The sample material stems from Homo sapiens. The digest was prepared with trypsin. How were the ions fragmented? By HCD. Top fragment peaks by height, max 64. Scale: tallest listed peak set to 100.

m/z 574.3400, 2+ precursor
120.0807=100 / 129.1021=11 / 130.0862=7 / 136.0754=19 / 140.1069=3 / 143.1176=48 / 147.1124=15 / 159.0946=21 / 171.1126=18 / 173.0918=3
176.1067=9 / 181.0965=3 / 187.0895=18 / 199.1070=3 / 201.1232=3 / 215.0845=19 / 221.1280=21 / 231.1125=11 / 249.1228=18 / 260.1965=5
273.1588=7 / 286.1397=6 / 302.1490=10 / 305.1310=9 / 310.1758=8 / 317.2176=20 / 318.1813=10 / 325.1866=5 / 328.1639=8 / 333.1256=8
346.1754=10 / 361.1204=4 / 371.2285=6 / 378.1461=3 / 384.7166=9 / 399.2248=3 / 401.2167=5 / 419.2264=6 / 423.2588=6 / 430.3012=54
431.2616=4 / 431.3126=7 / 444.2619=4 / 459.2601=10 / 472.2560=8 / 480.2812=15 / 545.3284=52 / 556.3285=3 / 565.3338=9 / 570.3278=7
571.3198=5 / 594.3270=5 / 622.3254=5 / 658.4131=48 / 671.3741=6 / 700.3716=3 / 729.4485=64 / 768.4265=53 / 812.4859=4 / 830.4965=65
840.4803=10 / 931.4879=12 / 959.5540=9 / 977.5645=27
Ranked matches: {"GLFTAIN[Deamidated]LGLK": "99%"}
Formula: C54H90N12O15 | Monoisotopic mass: 1146.6649 Da | Mass error: +0.5 ppm | Intensity explained: 67% | Organism: Homo sapiens
Fragment assignments:
120.0807=100 [Imm-F] / 129.1021=11 [y1-18] / 130.0862=7 [y1-17] / 136.0754=19 [unassigned] / 140.1069=3 [unassigned] / 143.1176=48 [a2] / 147.1124=15 [y1] / 159.0946=21 [unassigned] / 171.1126=18 [b2] / 173.0918=3 [internal TA]
176.1067=9 [unassigned] / 181.0965=3 [unassigned] / 187.0895=18 [unassigned] / 199.1070=3 [unassigned] / 201.1232=3 [unassigned] / 215.0845=19 [unassigned] / 221.1280=21 [internal FT-28] / 231.1125=11 [internal FT-18] / 249.1228=18 [internal FT] / 260.1965=5 [y2]
273.1588=7 [unassigned] / 286.1397=6 [internal N[Deamidated]LG] / 302.1490=10 [unassigned] / 305.1310=9 [unassigned] / 310.1758=8 [unassigned] / 317.2176=20 [y3] / 318.1813=10 [b3] / 325.1866=5 [unassigned] / 328.1639=8 [unassigned] / 333.1256=8 [unassigned]
346.1754=10 [unassigned] / 361.1204=4 [unassigned] / 371.2285=6 [unassigned] / 378.1461=3 [unassigned] / 384.7166=9 [unassigned] / 399.2248=3 [internal IN[Deamidated]LG] / 401.2167=5 [b4-18] / 419.2264=6 [b4] / 423.2588=6 [unassigned] / 430.3012=54 [y4]
431.2616=4 [unassigned] / 431.3126=7 [unassigned] / 444.2619=4 [unassigned] / 459.2601=10 [unassigned] / 472.2560=8 [b5-18] / 480.2812=15 [y9-18(2+)] / 545.3284=52 [y5] / 556.3285=3 [unassigned] / 565.3338=9 [precursor-18(2+)] / 570.3278=7 [unassigned]
571.3198=5 [unassigned] / 594.3270=5 [unassigned] / 622.3254=5 [unassigned] / 658.4131=48 [y6] / 671.3741=6 [unassigned] / 700.3716=3 [b7-18] / 729.4485=64 [y7] / 768.4265=53 [unassigned] / 812.4859=4 [y8-18] / 830.4965=65 [y8]
840.4803=10 [unassigned] / 931.4879=12 [unassigned] / 959.5540=9 [y9-18] / 977.5645=27 [y9]